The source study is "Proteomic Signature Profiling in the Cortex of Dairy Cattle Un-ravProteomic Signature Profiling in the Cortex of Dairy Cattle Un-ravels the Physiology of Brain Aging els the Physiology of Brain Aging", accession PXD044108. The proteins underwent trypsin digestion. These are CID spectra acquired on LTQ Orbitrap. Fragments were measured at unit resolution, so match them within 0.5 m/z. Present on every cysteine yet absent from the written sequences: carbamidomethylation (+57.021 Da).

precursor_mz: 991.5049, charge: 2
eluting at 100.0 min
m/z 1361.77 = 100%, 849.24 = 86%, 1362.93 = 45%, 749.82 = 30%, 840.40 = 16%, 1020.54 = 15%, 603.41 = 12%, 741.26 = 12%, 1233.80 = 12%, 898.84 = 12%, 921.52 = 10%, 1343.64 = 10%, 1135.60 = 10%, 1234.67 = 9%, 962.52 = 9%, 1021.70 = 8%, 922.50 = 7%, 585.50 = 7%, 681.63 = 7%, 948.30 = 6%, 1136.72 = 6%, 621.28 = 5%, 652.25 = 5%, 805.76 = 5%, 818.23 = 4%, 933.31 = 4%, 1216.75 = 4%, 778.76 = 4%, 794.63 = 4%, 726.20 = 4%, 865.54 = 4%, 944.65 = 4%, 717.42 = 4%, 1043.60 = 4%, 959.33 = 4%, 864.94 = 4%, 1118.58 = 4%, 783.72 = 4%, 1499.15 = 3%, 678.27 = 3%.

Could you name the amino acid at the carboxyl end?
Lysine, i.e. K.

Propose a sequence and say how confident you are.
1. VSVPTHPEDVGDASLTMVK [99%]

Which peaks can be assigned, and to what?
  603.41 b6-H2O
  621.28 b6
  678.27 y6
  681.63 y13 2+
  749.82 y14 2+ or y7
  849.24 y16 2+
  898.84 y17 2+
  921.52 y9
  922.50 y9 isotope
  944.65 b9-H2O
  962.52 b9
  1020.54 y10
  1021.70 y10 isotope
  1043.60 b10-H2O
  1135.60 y11
  1136.72 y11 isotope
  1233.80 b12
  1234.67 b12 isotope
  1343.64 y13-H2O
  1361.77 y13
  1362.93 y13 isotope

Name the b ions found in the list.
b6, b9 and b12.